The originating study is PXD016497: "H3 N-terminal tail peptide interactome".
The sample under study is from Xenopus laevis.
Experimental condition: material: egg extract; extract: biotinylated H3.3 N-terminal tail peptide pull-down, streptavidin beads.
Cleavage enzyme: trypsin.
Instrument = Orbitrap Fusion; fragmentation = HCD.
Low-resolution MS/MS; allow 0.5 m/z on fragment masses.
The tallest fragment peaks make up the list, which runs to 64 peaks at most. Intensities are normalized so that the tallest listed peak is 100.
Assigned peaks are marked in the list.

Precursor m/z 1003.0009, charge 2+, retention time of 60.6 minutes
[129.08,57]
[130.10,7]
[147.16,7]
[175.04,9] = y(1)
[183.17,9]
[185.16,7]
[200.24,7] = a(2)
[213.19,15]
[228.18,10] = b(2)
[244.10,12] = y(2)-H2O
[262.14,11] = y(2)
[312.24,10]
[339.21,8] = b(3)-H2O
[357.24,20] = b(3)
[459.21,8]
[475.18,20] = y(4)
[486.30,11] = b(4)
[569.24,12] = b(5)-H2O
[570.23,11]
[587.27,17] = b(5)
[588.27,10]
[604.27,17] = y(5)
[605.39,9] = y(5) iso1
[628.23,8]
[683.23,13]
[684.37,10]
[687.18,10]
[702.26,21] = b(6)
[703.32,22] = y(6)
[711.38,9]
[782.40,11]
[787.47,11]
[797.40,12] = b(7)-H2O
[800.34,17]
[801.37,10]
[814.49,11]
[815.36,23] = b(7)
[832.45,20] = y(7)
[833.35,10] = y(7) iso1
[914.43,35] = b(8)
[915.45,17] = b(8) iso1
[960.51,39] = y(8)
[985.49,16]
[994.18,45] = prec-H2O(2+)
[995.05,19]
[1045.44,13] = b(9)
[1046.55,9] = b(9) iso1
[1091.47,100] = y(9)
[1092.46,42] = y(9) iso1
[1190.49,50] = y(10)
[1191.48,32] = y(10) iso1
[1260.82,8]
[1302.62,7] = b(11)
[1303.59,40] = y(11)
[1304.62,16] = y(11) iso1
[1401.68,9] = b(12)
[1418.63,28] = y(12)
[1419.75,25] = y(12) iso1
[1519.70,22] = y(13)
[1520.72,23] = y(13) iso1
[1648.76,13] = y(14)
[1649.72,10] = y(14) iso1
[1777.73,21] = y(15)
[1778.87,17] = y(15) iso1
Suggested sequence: KVEETDLVMQEVENVSR (confident, 99%)
Modifications: none | Formula: C83H141N23O32S | Share of listed intensity explained: 75% | Backbone bonds with an ion: 14 of 16